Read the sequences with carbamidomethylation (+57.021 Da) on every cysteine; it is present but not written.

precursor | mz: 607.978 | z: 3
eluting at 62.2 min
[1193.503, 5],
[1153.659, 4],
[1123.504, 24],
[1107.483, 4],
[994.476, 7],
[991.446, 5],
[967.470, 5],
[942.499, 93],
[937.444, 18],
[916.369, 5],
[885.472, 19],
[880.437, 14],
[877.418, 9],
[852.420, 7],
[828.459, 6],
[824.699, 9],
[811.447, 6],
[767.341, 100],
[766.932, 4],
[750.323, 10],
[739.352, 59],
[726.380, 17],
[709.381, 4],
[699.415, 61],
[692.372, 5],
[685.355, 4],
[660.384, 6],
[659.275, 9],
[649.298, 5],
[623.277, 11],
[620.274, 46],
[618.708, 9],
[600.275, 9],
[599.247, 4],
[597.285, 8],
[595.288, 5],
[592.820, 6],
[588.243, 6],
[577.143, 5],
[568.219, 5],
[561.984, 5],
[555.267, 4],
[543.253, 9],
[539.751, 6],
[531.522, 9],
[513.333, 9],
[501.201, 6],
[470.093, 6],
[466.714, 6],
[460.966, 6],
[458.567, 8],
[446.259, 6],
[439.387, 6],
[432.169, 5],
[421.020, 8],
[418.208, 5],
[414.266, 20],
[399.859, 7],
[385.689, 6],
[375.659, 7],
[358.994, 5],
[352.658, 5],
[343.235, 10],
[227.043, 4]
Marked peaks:
343.235 → y3
414.266 → y4
513.333 → y5
699.415 → y6
828.459 → y7
885.472 → y8
942.499 → y9
620.274 → b5
767.341 → b6
880.437 → b7
937.444 → b8
994.476 → b9
1123.504 → b10
811.447 → y7-NH3
592.820 → y11-H2O(2+)
750.323 → b6-NH3
375.659 → b6-NH3(2+)
739.352 → a6
Peptide call: ERYGNFIGGEWVAPVK (prob. 99%)
PTMs: none | Chemical formula: C85H124N22O23 | Theoretical neutral mass: 1820.9210 Da | Intensity explained: 64% | Cleavages seen: 9 of 15 | Order not fixed by the main ion series: E1-N5, P14-K16

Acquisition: Digestion: trypsin. Instrument: timsTOF Pro.